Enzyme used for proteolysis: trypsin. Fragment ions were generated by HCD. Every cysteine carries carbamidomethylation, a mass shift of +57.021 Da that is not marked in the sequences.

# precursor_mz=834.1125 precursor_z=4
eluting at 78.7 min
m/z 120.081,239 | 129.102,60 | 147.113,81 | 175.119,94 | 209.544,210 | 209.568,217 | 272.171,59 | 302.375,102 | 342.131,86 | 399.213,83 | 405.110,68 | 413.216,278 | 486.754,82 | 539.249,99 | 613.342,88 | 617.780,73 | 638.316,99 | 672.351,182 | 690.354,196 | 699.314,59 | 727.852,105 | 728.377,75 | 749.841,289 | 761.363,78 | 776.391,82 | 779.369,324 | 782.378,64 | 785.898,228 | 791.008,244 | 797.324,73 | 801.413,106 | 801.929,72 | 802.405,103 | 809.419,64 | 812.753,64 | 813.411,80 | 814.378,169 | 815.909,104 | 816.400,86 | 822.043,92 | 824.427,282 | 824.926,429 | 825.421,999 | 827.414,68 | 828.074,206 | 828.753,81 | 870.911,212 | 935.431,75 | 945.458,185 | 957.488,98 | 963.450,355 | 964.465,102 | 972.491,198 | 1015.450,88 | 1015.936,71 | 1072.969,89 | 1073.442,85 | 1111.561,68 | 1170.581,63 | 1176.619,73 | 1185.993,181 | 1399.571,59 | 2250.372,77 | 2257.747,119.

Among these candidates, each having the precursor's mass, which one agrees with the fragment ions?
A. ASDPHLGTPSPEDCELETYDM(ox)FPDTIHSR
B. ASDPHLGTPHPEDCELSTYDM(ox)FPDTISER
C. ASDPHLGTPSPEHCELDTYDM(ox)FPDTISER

ASDPHLGTPSPEDCELETYDM(ox)FPDTIHSR, choice A. How many b and y ions match? 20 for A, 3 for B and 7 for C.

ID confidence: confident, 99%
Peaks accounted for:
120.081	Imm-F
175.119	y(1)
342.131	int. PED
399.213	y(3)
405.110	int. EDC
413.216	y(7)++
486.754	y(8)++
613.342	y(5)
617.780	y(10)++
699.314	y(11)++
728.377	y(6)
749.841	y(12)++
761.363	b(8)-H2O
779.369	b(8)
791.008	y(19)+++
797.324	b(15)++
825.421	y(7)
870.911	y(14)++
935.431	y(15)++
945.458	b(10)-H2O
963.450	b(10)
972.491	y(8)
1015.450	y(16)++
1072.969	y(17)++
1185.993	y(19)++